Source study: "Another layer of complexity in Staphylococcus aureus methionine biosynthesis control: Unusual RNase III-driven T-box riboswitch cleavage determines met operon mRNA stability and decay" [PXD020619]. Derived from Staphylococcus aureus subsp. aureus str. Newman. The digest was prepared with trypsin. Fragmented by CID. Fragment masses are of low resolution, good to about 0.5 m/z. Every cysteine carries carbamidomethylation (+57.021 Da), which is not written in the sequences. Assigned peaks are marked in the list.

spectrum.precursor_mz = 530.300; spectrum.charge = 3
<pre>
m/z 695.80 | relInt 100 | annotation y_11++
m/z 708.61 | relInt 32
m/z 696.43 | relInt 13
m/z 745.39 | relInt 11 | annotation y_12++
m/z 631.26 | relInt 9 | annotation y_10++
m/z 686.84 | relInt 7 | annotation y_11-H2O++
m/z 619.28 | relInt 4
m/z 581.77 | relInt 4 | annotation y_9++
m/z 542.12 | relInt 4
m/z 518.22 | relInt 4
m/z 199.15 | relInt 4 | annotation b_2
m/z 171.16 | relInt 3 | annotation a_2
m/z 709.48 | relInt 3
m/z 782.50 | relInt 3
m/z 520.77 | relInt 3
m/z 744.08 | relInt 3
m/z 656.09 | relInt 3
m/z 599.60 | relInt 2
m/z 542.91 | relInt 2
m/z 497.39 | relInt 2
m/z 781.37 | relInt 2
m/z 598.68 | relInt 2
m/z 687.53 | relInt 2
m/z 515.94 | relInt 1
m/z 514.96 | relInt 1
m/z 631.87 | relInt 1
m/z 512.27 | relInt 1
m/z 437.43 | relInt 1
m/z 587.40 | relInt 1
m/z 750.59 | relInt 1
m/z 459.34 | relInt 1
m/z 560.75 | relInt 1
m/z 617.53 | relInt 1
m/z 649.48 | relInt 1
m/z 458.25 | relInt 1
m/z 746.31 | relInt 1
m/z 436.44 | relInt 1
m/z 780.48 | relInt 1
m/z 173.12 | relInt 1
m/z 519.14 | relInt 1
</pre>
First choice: VVEVDQALLDK(+8.01)WR(+10.01)
Confidence: more likely than not
Observed mass: 1587.878 Da